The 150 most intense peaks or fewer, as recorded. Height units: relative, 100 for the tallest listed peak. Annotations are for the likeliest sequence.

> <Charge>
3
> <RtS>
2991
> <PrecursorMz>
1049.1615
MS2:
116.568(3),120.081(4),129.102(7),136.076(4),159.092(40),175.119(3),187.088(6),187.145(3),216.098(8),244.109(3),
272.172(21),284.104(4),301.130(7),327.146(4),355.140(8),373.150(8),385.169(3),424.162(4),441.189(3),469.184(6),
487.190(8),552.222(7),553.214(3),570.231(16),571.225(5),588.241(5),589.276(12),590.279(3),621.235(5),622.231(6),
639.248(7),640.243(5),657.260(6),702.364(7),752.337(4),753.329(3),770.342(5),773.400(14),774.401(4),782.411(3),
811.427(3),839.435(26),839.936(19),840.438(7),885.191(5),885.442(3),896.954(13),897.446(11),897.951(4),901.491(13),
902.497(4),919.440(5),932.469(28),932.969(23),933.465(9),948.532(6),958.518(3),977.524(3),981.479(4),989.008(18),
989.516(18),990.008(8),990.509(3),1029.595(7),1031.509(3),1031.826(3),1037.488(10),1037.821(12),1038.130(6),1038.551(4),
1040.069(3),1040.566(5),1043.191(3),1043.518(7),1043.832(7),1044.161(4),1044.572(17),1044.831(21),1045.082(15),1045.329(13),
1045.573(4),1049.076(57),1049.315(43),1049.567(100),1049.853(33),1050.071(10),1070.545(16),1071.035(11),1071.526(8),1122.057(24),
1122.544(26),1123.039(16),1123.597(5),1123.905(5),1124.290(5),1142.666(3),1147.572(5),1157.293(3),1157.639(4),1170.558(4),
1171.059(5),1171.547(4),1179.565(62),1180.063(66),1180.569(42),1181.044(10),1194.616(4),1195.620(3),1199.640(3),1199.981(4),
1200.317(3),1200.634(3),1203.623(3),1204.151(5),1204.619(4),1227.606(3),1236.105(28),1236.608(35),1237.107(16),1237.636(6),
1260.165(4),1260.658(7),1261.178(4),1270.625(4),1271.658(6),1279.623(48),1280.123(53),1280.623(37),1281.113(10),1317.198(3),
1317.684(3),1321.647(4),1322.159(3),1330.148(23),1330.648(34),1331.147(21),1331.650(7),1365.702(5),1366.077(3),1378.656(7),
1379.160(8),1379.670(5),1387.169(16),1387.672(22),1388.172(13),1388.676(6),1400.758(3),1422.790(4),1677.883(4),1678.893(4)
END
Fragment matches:
- 1180.06: y21^2 M+1
- 1179.57: y21^2
- 1280.12: y23^2 M+1
- 1279.62: y23^2
- 1180.57: y21^2 M+2
- 159.09: immonium W
- 1280.62: y23^2 M+2
- 1236.61: y22^2 M+1
- 1330.65: y24^2 M+1
- 932.47: y17^2
- 1236.11: y22^2
- 839.44: y15^2
- 1122.06: y20^2
- 1330.15: y24^2
- 932.97: y17^2 M+1
- 1387.67: y25^2 M+1
- 1331.15: y24^2 M+2
- 272.17: y2
- 839.94: y15^2 M+1
- 989.01: y18^2
- 989.52: y18^2 M+1
- 1237.11: y22^2 M+2
- 1070.55: y19^2
- 1387.17: y25^2
- 570.23: b5-H2O
- 773.40: y7
- 1388.17: y25^2 M+2
- 901.49: y8
- 896.95: y16^2
- 589.28: y5
- 933.47: y17^2 M+2
- 216.10: NT internal
- 355.14: b3-H2O
- 1379.16: y25-NH3^2 M+1
- 487.19: b4
- 373.15: b3
- 702.36: y6
- 1378.66: y25-NH3^2
- 840.44: y15^2 M+2
- 301.13: WN internal
- 1029.60: y9
- 1331.65: y24^2 M+3
- 469.18: b4-H2O
- 1388.68: y25^2 M+3
- 657.26: b6-H2O
- 1171.06: y21-H2O^2 M+1
- 588.24: b5
- 571.23: b5-NH3
- 770.34: b7-H2O
- 1379.67: y25-NH3^2 M+2
- 1270.63: y23-H2O^2
- 902.50: y8 M+1
- 1170.56: y21-H2O^2
- 774.40: y7 M+1
- 136.08: immonium Y
- 1678.89: y15 M+1
- 1677.88: y15
- 590.28: y5 M+1
- 1142.67: y10
- 244.11: GW internal
- 1400.76: y12
- 782.41: y13^2
- 175.12: y1
- 1227.61: y22-NH3^2
Candidate peptides:
* EGWNTSIDCYLADGGYEELKKALGMEPR 0.99
PTMs: none | Elemental formula: C137H209N35O46S2 | Theoretical neutral mass: 3144.4532 Da | Matched intensity: 58% | Cleavages seen: 21 of 27 | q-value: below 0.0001 | Protein match: NADH dehydrogenase (Quinone) (Amuc_1612, B2ULY8) | Position in protein: 26-53 | Precursor neutral mass: 3144.463 Da

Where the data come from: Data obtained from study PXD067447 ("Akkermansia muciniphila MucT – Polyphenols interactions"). Derived from Akkermansia muciniphila ATCC BAA-835. The sample: strain: MucT (ATCC BAA-835); material: cells; medium: basal medium; treatment: vehicle control; time: 12 h. Enzyme used for proteolysis: trypsin. Fragmentation was carried out by HCD, with Orbitrap Exploris 480 as the instrument.